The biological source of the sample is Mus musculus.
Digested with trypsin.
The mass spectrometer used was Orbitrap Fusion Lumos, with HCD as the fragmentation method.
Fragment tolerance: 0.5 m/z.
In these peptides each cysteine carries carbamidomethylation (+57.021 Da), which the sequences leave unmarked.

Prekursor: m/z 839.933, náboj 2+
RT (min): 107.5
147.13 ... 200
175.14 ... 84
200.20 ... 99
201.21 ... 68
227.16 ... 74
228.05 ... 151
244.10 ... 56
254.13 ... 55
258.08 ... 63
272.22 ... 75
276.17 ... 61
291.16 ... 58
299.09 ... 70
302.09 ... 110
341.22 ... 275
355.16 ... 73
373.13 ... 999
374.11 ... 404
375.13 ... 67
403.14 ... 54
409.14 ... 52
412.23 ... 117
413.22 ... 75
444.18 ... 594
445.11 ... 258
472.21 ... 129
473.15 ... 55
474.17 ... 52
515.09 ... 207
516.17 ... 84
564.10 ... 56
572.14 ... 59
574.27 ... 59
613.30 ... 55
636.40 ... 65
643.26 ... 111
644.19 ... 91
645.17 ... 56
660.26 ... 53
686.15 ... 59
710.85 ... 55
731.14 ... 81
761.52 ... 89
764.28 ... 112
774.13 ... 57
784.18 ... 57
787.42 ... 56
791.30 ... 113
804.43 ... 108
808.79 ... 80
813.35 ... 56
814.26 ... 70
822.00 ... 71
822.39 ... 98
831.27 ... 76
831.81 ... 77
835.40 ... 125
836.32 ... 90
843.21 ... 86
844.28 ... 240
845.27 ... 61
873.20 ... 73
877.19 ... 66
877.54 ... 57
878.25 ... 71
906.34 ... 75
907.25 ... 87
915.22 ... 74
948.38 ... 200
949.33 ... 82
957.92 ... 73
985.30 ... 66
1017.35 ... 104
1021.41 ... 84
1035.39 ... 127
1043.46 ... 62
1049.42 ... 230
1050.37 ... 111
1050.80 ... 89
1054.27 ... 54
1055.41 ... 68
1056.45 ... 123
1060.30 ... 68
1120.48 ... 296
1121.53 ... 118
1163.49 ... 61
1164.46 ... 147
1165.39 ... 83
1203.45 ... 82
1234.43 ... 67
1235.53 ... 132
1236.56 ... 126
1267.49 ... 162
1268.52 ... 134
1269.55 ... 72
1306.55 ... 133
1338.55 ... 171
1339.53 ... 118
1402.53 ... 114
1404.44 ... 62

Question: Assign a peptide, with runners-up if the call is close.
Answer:
#1 NLLAFATASM[Oxidation]AQPATR [0.99]

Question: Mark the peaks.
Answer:
444.18,y(4)
1120.48,y(11)
341.22,b(3)
1049.42,y(10)
948.38,y(9)
1338.55,y(13)
1267.49,y(12)
228.05,b(2)
1268.52,y(12) isotope
1235.53,b(12)
1236.56,b(12) isotope
1339.53,y(13) isotope
1121.53,y(11) isotope
412.23,b(4)
643.26,y(6)
1050.37,y(10) isotope
200.20,a(2)
175.14,y(1)
949.33,y(9) isotope
258.08,y(2)-H2O
276.17,y(2)
572.14,y(5)
613.30,b(6)-NH3

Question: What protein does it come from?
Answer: Ribonuclease P protein subunit p25 (Rpp25, Q91WE3), residues 48 to 63.

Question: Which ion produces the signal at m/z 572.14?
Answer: At m/z 572.14 the ion is y(5), which denotes the last 5 residues (QPATR), charge 1+.